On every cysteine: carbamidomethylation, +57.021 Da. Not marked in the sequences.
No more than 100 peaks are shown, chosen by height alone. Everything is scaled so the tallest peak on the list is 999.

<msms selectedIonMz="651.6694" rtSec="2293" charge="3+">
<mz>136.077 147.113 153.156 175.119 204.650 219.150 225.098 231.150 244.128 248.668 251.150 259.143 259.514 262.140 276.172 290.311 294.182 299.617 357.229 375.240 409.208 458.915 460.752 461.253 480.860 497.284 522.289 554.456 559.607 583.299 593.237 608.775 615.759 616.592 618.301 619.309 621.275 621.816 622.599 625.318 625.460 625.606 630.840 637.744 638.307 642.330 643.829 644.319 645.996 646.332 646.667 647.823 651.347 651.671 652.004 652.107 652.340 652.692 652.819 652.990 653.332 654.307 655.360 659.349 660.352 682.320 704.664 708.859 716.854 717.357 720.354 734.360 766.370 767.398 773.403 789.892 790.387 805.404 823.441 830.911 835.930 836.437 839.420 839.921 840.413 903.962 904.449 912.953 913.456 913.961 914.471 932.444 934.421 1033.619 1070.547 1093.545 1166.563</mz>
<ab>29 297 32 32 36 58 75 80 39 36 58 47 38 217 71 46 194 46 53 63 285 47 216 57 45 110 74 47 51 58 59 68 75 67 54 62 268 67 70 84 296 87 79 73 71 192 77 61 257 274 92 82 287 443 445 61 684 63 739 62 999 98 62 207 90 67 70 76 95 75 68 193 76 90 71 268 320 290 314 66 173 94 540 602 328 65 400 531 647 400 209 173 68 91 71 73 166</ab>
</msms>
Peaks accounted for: 652.340 (parent^3 iso2); 913.456 (y7-NH3); 839.921 (y13^2 iso1); 839.420 (y13^2); 912.953 (y14^2); 652.004 (parent^3 iso1); 651.671 (parent^3); 904.449 (y14-NH3^2); 790.387 (y12^2 iso1); 147.113 (y1); 409.208 (y3); 646.332 (parent-NH3^3 iso1); 789.892 (y12^2); 645.996 (parent-NH3^3); 262.140 (y2); 659.349 (y5); 642.330 (y5-NH3); 646.667 (parent-NH3^3 iso2); 660.352 (y5 iso1); 647.823 (b10^2); 522.289 (y4); 1093.545 (y8); 276.172 (b2); 830.911 (y13-NH3^2); 903.962 (b14^2); 375.240 (b3); 251.150 (int HL); 357.229 (b3-H2O); 259.143 (b2-NH3); 244.128 (y2-H2O); 136.077 (immonium Y)
Match: KFVTQQQYRDHLFDK
Estimated confidence: very strong
Elemental formula: C89H133N25O25 | Calculated monoisotopic mass: 1951.9904 Da | Error: -2.1 ppm | Share of listed intensity explained: 47% | Cleavages seen: 9 of 14 | Source protein: E3 SUMO-protein ligase ZNF451 (ZNF451, Q9Y4E5) | Protein positions: 220-234 | Measured neutral mass: 1951.986 Da | Order taken from the database: T4-Q7, Y8-D10

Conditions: The sample was sourced from Homo sapiens. The sample: strain: U2OS; treatment: hydroxyurea; time: 2 h; extract: His10-SUMO-2 conjugate purification (denaturing). Protein digestion was performed with trypsin. The experiment used HCD for fragmentation.